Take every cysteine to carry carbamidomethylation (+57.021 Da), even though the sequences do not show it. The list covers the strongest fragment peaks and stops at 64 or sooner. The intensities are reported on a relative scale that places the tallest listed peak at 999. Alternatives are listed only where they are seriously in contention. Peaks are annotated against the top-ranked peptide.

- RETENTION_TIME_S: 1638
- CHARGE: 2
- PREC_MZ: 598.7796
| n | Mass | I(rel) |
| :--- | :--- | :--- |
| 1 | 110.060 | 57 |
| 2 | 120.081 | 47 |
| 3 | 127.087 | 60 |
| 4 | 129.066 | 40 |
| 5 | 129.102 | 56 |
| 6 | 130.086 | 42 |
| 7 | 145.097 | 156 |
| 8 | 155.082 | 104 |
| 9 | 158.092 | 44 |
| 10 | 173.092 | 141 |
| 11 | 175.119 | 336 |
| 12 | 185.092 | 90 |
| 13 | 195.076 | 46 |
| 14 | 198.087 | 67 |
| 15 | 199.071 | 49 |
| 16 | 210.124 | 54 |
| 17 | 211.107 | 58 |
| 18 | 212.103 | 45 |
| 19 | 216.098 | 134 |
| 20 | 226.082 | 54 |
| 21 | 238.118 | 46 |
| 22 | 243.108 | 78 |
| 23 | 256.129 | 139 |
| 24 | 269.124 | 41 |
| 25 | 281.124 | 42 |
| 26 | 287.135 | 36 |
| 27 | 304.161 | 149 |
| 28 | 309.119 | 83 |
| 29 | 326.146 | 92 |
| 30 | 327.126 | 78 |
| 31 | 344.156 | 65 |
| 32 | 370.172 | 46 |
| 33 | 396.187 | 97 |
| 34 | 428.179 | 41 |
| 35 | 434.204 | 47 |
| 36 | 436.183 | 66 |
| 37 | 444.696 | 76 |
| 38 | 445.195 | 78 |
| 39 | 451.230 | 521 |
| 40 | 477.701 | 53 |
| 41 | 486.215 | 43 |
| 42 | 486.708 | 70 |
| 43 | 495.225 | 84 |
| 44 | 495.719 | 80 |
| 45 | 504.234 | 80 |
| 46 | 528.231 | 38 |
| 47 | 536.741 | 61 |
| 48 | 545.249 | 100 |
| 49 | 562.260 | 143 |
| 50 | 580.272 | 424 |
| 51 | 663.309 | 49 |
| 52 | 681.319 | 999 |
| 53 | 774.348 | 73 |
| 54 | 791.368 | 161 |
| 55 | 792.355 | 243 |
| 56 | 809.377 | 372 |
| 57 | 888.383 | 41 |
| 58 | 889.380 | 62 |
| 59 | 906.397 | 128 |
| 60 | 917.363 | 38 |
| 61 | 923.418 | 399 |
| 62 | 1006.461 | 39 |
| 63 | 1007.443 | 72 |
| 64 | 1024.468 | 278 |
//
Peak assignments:
- F immonium, 120.08
- a2, 145.10
- b2-H2O, 155.08
- y1-NH3, 158.09
- b2, 173.09
- y1, 175.12
- int TN-H2O, 198.09
- int TN, 216.10
- int NQ, 243.11
- b3-H2O, 256.13
- y2-NH3, 287.14
- y2, 304.16
- int TNQ-H2O, 326.15
- int TNQ, 344.16
- b4-H2O, 370.17
- y6-H2O++, 396.19
- y3-NH3, 434.20
- y3, 451.23
- y4-H2O, 562.26
- y4, 580.27
- y5-H2O, 663.31
- y5, 681.32
- y6-H2O, 791.37
- y6-NH3, 792.36
- y6, 809.38
- y7-NH3, 906.40
- y7, 923.42
- y8-H2O, 1006.46
- y8-NH3, 1007.44
- y8, 1024.47
Best match: ATTNQTEFER
Probability: 99%
Modifications: none
Molecular formula: C49H77N15O20
Calculated monoisotopic mass: 1195.5469 Da
Mass error: -1.9 ppm
Residues the ladder does not order: A1-T2

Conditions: Species: Homo sapiens. Ions fragmented via HCD.